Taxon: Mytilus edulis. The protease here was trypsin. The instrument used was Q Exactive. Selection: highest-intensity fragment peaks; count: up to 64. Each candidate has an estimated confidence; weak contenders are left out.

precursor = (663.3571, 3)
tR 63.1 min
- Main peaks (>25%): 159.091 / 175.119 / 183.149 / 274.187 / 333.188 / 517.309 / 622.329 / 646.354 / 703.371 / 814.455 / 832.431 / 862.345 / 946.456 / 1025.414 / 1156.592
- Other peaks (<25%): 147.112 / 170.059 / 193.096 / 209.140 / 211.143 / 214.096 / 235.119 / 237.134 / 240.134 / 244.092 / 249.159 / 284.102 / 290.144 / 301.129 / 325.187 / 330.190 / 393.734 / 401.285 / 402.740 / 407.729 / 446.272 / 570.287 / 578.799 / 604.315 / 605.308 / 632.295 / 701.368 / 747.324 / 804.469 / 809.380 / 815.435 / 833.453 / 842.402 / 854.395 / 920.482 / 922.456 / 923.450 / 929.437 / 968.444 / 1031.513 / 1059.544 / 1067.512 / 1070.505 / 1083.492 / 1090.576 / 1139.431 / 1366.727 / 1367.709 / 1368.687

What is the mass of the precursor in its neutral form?
1987.049 Da, obtained as 3 × (m/z − 1.00728).

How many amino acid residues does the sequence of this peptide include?
18 residues.

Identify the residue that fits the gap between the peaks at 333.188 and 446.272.
The gap is 113.084, which matches leucine or isoleucine (L/I), residue mass 113.084.

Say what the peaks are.
- 175.12: y1
- 333.19: y3
- 446.27: y4
- 517.31: y5
- 646.35: y6
- 703.37: y7
- 946.46: y9
- 1059.54: y10
- 1156.59: y11
- 578.80: y11^2
- 1366.73: y13
- 622.33: b5
- 929.44: y9-NH3
- 570.29: y11-NH3^2
- 240.13: b2-H2O
- 604.32: b5-H2O
- 605.31: b5-NH3
- 701.37: b6-H2O
- 814.46: b7-H2O
- 815.44: b7-NH3
- 407.73: b7-H2O^2
- 183.15: int PL-CO
- 211.14: int PL
- 235.12: int HP
- 244.09: int NE
- 325.19: int PLN

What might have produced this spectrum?
  EKLNHPLPLNEGEALASR (0.99)